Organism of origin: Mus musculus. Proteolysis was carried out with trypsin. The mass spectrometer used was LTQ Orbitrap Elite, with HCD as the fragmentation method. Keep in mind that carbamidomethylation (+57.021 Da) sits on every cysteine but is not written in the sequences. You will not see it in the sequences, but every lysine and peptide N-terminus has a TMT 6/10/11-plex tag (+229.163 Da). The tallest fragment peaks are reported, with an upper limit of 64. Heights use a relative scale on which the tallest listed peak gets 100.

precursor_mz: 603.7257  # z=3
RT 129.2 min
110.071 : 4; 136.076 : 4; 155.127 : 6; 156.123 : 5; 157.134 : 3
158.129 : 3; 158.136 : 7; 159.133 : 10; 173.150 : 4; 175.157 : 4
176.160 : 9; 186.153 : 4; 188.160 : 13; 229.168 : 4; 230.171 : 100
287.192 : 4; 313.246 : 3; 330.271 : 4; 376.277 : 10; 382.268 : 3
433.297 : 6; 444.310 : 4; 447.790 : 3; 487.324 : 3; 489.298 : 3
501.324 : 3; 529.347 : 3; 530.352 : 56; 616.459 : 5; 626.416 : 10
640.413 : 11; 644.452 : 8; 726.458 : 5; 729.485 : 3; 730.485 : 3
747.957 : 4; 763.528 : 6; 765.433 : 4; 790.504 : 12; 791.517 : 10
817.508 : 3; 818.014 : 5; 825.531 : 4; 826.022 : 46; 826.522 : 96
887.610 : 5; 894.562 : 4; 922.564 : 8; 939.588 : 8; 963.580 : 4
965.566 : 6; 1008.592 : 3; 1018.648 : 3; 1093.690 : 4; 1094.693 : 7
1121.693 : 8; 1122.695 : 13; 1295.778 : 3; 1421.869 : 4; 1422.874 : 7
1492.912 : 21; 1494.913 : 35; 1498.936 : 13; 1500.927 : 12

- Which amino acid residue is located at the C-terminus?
  Lysine, i.e. K.

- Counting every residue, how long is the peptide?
  8 residues long.

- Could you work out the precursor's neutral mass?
  1808.155 Da, the result of (m/z minus 1.00728) times 3.

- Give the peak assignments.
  {"376.28": "y1 +K", "433.30": "y2 +G", "530.35": "y3 +P", "887.61": "y4 +K", "444.31": "y4^2", "1018.65": "y5 +M", "287.19": "b1 +G", "644.45": "b2 +K", "791.52": "b3 +F", "922.56": "b4 +M", "640.41": "b5^2 +K", "616.46": "a2", "763.53": "a3", "894.56": "a4", "230.17": "whole tag"}

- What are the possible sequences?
  GKFMKPGK
Assignment confidence: confident

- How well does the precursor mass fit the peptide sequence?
  Against the calculated m/z of 603.7245, the error is +1.9 ppm.